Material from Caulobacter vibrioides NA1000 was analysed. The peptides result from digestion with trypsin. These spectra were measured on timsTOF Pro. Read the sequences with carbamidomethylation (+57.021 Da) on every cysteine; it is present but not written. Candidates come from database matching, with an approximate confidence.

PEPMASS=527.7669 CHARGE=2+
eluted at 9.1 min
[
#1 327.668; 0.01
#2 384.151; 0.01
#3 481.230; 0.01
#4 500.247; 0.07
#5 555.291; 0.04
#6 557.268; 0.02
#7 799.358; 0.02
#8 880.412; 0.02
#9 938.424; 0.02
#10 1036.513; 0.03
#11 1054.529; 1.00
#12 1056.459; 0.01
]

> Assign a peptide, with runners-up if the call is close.
VREDGPPER
Posterior probability: 0.99

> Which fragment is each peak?
327.668 b6(2+); 500.247 b4; 555.291 y5; 557.268 b5; 799.358 y7; 880.412 b8; 938.424 y8-NH3; 1054.529 prec